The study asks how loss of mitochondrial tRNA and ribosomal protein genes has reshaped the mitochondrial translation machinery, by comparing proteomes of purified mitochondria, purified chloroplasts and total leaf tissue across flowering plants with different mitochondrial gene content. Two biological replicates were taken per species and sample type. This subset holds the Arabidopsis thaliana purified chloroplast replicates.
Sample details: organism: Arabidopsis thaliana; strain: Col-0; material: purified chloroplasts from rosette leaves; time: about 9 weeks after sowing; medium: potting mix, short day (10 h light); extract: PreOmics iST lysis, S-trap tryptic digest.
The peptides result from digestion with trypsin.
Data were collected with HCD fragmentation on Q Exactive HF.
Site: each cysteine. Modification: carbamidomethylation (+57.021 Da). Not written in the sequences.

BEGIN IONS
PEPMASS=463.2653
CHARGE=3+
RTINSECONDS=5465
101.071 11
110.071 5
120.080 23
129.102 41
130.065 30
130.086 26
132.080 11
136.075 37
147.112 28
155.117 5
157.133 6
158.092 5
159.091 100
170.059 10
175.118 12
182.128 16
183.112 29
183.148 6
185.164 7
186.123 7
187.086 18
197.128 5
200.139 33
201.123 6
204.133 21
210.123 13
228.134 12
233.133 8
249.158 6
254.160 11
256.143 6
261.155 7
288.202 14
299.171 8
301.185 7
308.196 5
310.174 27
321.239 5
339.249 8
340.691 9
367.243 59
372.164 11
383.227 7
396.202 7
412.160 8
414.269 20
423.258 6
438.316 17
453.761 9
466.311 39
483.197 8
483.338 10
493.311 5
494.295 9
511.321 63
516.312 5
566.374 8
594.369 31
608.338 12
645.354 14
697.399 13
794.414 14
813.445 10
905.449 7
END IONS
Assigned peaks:
mz,ion
147.112,y1
310.174,y2
423.258,y3
494.295,y4
608.338,y5
794.414,y6
254.160,b2
367.243,b3
466.311,b4
594.369,b5
129.102,y1-H2O
130.086,y1-NH3
905.449,y7-NH3
175.118,b3-H2O 2+
339.249,a3
438.316,a4
566.374,a5
200.139,int. VQ-CO
228.134,int. VQ
299.171,int. NAI
372.164,int. WNA
101.071,imm(Q)
136.075,imm(Y)
159.091,imm(W)
Best candidate: RPIVQWNAIYK
Conf.: firm
Chemical formula: C66H102N18O15
Monoisotopic mass: 1386.7772 Da
Bonds covered: 9 of 10
Residues whose order the peaks leave open: R1-P2